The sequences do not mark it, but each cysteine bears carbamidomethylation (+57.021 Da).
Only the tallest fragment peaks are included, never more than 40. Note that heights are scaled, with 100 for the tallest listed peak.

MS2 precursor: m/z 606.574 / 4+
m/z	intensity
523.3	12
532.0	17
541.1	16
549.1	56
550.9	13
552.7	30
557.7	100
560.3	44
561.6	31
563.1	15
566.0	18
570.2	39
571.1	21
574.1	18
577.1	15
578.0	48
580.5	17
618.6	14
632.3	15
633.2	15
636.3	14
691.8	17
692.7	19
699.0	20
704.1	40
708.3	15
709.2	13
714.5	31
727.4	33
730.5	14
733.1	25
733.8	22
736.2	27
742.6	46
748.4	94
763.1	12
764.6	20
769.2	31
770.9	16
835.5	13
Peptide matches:
- DAKLEQENLFHAQGAKPQKAVT | 90%
Chemical formula: C106H171N31O34 | Matched intensity: 15% | Bonds covered: 5 of 21 | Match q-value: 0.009 | Order not fixed by the main ion series: D1-N8, H11-A12, G14-T22
Peak identities:
523.3	12	unknown
532.0	17	unknown
541.1	16	unknown
549.1	56	unknown
550.9	13	unknown
552.7	30	unknown
557.7	100	unknown
560.3	44	unknown
561.6	31	unknown
563.1	15	unknown
566.0	18	unknown
570.2	39	unknown
571.1	21	unknown
574.1	18	unknown
577.1	15	unknown
578.0	48	unknown
580.5	17	unknown
618.6	14	y12(2+)
632.3	15	unknown
633.2	15	unknown
636.3	14	unknown
691.8	17	y13(2+)
692.7	19	unknown
699.0	20	b12(2+)
704.1	40	unknown
708.3	15	unknown
709.2	13	unknown
714.5	31	unknown
727.4	33	unknown
730.5	14	unknown
733.1	25	unknown
733.8	22	unknown
736.2	27	unknown
742.6	46	unknown
748.4	94	y14(2+)
763.1	12	b13(2+)
764.6	20	unknown
769.2	31	unknown
770.9	16	unknown
835.5	13	unknown

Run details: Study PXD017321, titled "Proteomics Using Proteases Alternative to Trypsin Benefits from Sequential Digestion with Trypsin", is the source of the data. Species of origin: Schizosaccharomyces pombe OY26. The sample: strain: oy26; material: whole cell lysate; extract: in-gel digest with AspN. Cleavage enzyme: Asp-N. For these measurements the instrument was LTQ Orbitrap Elite and fragmentation was done by CID. Fragments were measured at unit resolution, so match them within 0.5 m/z.